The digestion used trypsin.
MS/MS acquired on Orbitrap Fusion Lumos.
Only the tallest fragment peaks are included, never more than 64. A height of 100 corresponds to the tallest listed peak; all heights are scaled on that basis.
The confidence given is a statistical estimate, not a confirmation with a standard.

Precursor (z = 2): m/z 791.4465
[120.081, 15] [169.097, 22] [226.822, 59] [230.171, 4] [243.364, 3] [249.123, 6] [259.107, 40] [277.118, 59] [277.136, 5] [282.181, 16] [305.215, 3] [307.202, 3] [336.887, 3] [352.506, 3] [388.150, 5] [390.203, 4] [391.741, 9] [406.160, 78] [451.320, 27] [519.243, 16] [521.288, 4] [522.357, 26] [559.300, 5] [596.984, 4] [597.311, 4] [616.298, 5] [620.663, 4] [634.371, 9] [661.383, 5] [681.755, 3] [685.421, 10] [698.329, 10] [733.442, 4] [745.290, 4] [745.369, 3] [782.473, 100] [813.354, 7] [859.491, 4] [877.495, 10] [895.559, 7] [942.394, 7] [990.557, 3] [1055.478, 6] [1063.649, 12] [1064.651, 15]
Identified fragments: 451.320 = y1 +K(tmtpro) | 522.357 = y2 +A | 685.421 = y3 +Y | 782.473 = y4 +P | 895.559 = y5 +L | 1063.649 = y7 +PA | 277.118 = b2 +(ac)-SF | 406.160 = b3 +E | 519.243 = b4 +L | 616.298 = b5 +P | 259.107 = b2-H2O | 388.150 = b3-H2O | 249.123 = a2 | 169.097 = int. PA | 282.181 = int. LPA | 390.203 = int. FEL | 120.081 = F immonium | 305.215 = intact tag | 1064.651 = y7 13C
Matches: {"(ac)-SFELPALPYAK(tmtpro)": 0.99}
Elemental formula: C70[13C]7H117N13[15N]2O20 | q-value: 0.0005